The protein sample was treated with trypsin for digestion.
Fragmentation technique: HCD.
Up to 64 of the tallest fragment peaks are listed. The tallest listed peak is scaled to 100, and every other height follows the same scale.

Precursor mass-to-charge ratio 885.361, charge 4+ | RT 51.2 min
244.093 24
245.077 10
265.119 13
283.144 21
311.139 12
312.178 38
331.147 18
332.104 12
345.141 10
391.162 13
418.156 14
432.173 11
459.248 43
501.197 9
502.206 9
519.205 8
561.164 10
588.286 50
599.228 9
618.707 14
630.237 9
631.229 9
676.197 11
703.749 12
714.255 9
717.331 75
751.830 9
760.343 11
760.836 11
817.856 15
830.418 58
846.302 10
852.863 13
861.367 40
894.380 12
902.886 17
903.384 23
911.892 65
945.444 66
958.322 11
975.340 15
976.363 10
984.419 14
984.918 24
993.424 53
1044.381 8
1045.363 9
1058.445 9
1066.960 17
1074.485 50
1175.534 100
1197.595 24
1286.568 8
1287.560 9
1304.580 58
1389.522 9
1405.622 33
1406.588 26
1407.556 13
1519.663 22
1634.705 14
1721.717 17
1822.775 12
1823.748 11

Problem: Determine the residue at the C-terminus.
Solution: R, that is, arginine.

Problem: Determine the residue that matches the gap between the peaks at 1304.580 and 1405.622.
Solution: The gap comes to 101.042. The residue that fits is threonine (T), residue mass 101.048.

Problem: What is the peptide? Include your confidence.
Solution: GLC[Carbamidomethyl]GNNDDESTNEFYTSDNTETEDIEEFHR 99%

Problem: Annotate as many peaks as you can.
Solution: 244.093: int. NE, 245.077: int. DE, 265.119: int. YT, 283.144: int. FY-CO, 311.139: int. FY, 312.178: y(2), 331.147: b(3), 332.104: int. C[Carbamidomethyl]GN, 345.141: int. TNE, 391.162: int. NEF, 418.156: int. TSDN, 432.173: int. ESTN, 459.248: y(3), 502.206: b(5), 588.286: y(4), 599.228: b(6)-NH3, 714.255: b(7)-NH3, 717.331: y(5), 751.830: y(12)-NH3++, 760.343: y(12)++, 817.856: y(13)++, 830.418: y(6), 846.302: b(8), 852.863: y(14)-NH3++, 861.367: y(14)++, 902.886: y(15)-H2O++, 903.384: y(15)-NH3++, 911.892: y(15)++, 945.444: y(7), 958.322: b(9)-NH3, 975.340: b(9), 984.419: y(16)-H2O++, 984.918: y(16)-NH3++, 993.424: y(16)++, 1044.381: b(10)-H2O, 1045.363: b(10)-NH3, 1058.445: y(17)-NH3++, 1066.960: y(17)++, 1074.485: y(8), 1175.534: y(9), 1286.568: y(10)-H2O, 1287.560: y(10)-NH3, 1304.580: y(10), 1405.622: y(11), 1519.663: y(12), 1634.705: y(13), 1721.717: y(14), 1822.775: y(15)